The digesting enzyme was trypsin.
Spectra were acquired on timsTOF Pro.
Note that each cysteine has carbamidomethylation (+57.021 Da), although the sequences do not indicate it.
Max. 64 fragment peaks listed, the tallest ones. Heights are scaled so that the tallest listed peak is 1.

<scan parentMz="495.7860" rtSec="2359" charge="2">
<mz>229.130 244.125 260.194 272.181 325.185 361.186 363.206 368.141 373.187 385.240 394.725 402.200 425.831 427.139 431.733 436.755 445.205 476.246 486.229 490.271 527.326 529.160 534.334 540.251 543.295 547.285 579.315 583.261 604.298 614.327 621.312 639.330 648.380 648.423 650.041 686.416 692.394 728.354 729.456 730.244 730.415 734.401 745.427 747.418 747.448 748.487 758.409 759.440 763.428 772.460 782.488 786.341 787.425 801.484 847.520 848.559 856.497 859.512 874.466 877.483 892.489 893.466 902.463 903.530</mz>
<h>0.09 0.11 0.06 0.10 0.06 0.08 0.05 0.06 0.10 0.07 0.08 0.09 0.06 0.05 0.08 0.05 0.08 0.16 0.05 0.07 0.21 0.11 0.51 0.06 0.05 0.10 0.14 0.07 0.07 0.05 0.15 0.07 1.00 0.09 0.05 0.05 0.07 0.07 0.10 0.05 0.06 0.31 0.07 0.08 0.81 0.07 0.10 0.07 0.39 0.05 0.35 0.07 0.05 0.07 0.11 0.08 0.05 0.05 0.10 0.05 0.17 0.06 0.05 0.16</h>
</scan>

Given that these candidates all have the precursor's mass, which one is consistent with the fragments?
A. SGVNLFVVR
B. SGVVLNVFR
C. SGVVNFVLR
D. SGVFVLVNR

Result: C, SGVVNFVLR. b and y ion matches: 3 for A, 4 for B, 6 for C and 4 for D.

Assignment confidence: 0.98
Matched peaks: 534.334: y4, 648.380: y5, 747.448: y6, 903.530: y8, 244.125: b3, 604.298: b6, 730.415: y6-17, 325.185: b4-18